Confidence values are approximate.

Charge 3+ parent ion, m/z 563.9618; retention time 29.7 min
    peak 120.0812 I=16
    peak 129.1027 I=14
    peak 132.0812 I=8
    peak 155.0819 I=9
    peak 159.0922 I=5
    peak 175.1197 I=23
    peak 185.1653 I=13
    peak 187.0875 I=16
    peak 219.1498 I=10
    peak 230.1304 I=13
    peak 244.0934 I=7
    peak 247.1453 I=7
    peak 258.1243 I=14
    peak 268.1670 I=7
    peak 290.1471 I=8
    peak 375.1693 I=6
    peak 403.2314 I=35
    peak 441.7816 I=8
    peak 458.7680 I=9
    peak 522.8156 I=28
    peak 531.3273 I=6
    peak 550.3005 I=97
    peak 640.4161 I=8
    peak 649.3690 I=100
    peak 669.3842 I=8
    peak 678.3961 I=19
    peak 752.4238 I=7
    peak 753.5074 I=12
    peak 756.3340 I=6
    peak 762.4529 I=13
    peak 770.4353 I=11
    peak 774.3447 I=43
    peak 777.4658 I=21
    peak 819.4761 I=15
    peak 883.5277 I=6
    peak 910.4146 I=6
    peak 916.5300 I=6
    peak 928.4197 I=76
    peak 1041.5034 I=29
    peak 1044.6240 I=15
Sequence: KAWESGDPGIVFIDR
Chance of being right: 0.99
Molecular formula: C77H116N20O23
Mass error: +6.7 ppm
Share of listed intensity explained: 72%
Bond coverage: 8 of 14
Source protein: Vitamin B12-dependent ribonucleotide reductase (DVU_3379, Q725P5)
Observed mass: 1688.864 Da
Residues whose order the peaks leave open: K1-D7
Assigned peaks:
    peak 120.0812 I=16 Imm-F
    peak 129.1027 I=14 ?
    peak 132.0812 I=8 ?
    peak 155.0819 I=9 internal PG
    peak 159.0922 I=5 Imm-W
    peak 175.1197 I=23 y1
    peak 185.1653 I=13 ?
    peak 187.0875 I=16 ?
    peak 219.1498 I=10 internal VF-CO
    peak 230.1304 I=13 internal AW-CO
    peak 244.0934 I=7 ?
    peak 247.1453 I=7 internal VF
    peak 258.1243 I=14 internal AW
    peak 268.1670 I=7 internal PGI
    peak 290.1471 I=8 y2
    peak 375.1693 I=6 ?
    peak 403.2314 I=35 y3
    peak 441.7816 I=8 ?
    peak 458.7680 I=9 y8 2+
    peak 522.8156 I=28 ?
    peak 531.3273 I=6 ?
    peak 550.3005 I=97 y4
    peak 640.4161 I=8 ?
    peak 649.3690 I=100 y5
    peak 669.3842 I=8 ?
    peak 678.3961 I=19 ?
    peak 752.4238 I=7 ?
    peak 753.5074 I=12 ?
    peak 756.3340 I=6 b7-H2O
    peak 762.4529 I=13 y6
    peak 770.4353 I=11 ?
    peak 774.3447 I=43 b7
    peak 777.4658 I=21 ?
    peak 819.4761 I=15 y7
    peak 883.5277 I=6 ?
    peak 910.4146 I=6 b9-H2O
    peak 916.5300 I=6 y8
    peak 928.4197 I=76 b9
    peak 1041.5034 I=29 b10
    peak 1044.6240 I=15 ?

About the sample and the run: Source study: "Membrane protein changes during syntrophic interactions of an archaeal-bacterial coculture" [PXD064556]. The study's record names Nitratidesulfovibrio vulgaris str. Hildenborough and Methanococcus maripaludis S2. Proteolysis: trypsin. Instrument = Orbitrap Exploris 480; fragmentation = HCD.